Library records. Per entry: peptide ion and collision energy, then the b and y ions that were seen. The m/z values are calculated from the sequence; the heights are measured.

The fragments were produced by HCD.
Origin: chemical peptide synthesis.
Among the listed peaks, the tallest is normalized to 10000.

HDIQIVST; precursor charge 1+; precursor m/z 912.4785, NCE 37
207.098  100 (y2)
253.093  10000 (b2)
366.177  4700 (b3)
494.236  6401 (b4)
607.320  1400 (b5)
706.388  200 (b6)

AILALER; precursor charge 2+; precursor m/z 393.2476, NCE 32
175.119  2500 (y1)
185.128  3401 (b2)
298.213  600 (b3)
304.162  500 (y2)
417.246  2100 (y3)
488.283  5200 (y4)
601.367  10000 (y5)
714.451  100 (y6)

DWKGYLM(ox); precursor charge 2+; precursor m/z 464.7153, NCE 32
166.053  10000 (y1)
279.137  2100 (y2)
302.114  900 (b2)
382.192  100 (b6++)
430.208  200 (b3)
487.230  800 (b4)
499.222  300 (y4)
627.317  3701 (y5)
650.293  1500 (b5)
763.377  800 (b6)
813.396  100 (y6)

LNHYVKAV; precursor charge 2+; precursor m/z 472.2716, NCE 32
118.086  6201 (y1)
189.123  7500 (y2)
228.134  2800 (b2)
317.218  5498 (y3)
358.708  10000 (y6++)
365.193  9302 (b3)
378.214  1100 (b6++)
413.732  3401 (b7++)
415.730  4299 (y7++)
416.287  2400 (y4)
528.257  5898 (b4)
579.350  2900 (y5)
627.325  6201 (b5)
716.409  3301 (y6)
755.420  700 (b6)
826.457  700 (b7)
830.452  700 (y7)

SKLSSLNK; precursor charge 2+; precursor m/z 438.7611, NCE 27
147.113  900 (y1)
216.134  3701 (b2)
261.156  1100 (y2)
329.218  1400 (b3)
374.240  400 (y3)
395.245  1500 (y7++)
416.250  300 (b4)
461.272  800 (y4)
503.282  100 (b5)
548.304  4600 (y5)
616.366  300 (b6)
661.388  10000 (y6)
730.409  300 (b7)

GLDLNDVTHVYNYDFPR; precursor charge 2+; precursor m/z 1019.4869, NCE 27
171.113  600 (b2)
175.119  900 (y1)
272.172  2400 (y2)
286.140  3000 (b3)
399.224  500 (b4)
419.240  10000 (y3)
513.267  600 (b5)
534.267  1200 (y4)
605.786  600 (y9++)
628.294  1200 (b6)
656.309  700 (y10++)
697.330  1400 (y5)
705.844  800 (y11++)
727.362  1100 (b7)
763.357  900 (y12++)
811.373  3101 (y6)
820.379  2000 (y13++)
828.410  1100 (b8)
876.921  4199 (y14++)
934.434  2200 (y15++)
965.469  2900 (b9)
974.437  8901 (y7)
990.976  300 (y16++)
1064.537  5000 (b10)
1073.505  5000 (y8)
1210.564  6001 (y9)
1227.600  1300 (b11)
1311.612  7100 (y10)
1341.643  600 (b12)
1410.680  1500 (y11)
1504.707  500 (b13)
1525.707  1300 (y12)
1619.734  3000 (b14)
1639.750  1200 (y13)
1766.802  900 (b15)